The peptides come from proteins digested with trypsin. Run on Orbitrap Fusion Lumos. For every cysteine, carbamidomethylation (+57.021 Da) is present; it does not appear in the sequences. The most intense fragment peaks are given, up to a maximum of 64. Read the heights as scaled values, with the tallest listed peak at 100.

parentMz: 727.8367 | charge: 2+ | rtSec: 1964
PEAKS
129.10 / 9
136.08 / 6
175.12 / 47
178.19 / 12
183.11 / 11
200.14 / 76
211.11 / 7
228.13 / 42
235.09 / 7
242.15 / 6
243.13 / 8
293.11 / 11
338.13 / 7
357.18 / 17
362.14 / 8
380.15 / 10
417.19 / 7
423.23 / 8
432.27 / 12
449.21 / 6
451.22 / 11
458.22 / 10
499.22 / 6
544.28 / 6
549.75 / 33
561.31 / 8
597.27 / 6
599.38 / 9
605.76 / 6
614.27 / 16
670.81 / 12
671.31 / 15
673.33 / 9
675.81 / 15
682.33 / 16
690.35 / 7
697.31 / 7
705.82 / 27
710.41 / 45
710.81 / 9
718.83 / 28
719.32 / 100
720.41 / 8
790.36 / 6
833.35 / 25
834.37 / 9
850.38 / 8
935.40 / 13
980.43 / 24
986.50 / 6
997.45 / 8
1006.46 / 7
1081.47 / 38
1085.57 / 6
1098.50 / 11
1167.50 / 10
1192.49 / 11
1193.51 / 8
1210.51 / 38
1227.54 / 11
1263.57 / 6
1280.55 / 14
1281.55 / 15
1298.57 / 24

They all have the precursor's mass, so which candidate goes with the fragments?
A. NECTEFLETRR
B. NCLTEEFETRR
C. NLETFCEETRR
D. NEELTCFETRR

Best fit: C
Number of matched b and y ions: 5 for A, 5 for B, 16 for C and 5 for D.

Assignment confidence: 99%
Annotated peaks:
p-NH3²⁺: 719.32
a2: 200.14
y1: 175.12
b2: 228.13
y9-NH3: 1210.51
y8-NH3: 1081.47
y8²⁺: 549.75
p-H2O²⁺: 718.83
y6-NH3: 833.35
y7-NH3: 980.43
b3: 357.18
y9²⁺: 614.27
b10 iso1: 1281.55
y10²⁺ iso1: 671.31
b10: 1280.55
y3: 432.27
y10²⁺: 670.81
y9: 1227.54
y8: 1098.50
b4: 458.22
y5-NH3: 673.33
y7: 997.45
y6: 850.38
int(LE): 243.13
y4: 561.31
y5: 690.35
b2-NH3: 211.11
y7²⁺: 499.22
y4-NH3: 544.28
y9-NH3²⁺: 605.76